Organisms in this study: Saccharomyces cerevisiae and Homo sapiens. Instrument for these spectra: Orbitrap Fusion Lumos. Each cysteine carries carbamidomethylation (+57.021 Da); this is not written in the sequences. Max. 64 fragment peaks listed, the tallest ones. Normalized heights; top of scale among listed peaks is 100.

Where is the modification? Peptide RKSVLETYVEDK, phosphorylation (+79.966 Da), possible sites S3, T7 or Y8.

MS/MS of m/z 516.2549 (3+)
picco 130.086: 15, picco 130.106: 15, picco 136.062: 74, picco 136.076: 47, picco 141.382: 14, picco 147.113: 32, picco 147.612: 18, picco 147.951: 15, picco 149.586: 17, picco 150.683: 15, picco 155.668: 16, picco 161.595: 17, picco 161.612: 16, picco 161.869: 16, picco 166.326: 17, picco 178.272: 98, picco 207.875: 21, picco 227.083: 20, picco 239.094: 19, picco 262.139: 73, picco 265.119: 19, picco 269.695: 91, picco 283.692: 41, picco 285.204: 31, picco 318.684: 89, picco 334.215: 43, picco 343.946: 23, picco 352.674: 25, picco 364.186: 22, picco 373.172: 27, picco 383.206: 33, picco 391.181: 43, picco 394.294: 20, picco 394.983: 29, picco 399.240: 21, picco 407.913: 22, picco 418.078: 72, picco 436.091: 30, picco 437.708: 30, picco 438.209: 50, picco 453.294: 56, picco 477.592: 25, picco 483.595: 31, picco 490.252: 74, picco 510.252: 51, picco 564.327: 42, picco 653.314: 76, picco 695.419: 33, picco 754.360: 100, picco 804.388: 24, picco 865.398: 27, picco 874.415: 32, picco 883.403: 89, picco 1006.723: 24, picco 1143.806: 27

The position is S3, as in RKS[Phospho]VLETYVEDK. On the basis of y6 at 754.360 and y7 at 883.403, the site that fits is S3, not T7. Take y5 at 653.314, y6 at 754.360 and y7 at 883.403: this evidence fits S3 and not Y8.

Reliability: almost certain, 99%
Peak annotations: 754.360 is y6, 883.403 is y7, 653.314 is y5, 490.252 is y4, 262.139 is y2, 453.294 is b4-98, 510.252 is precursor-18^3, 136.076 is Imm-Y, 391.181 is y3, 283.692 is b5-98^2, 695.419 is b6-98, 147.113 is y1, 285.204 is b2, 483.595 is precursor-98^3, 373.172 is y3-18, 865.398 is y7-18, 364.186 is int TYV, 265.119 is int TY, 130.086 is y1-17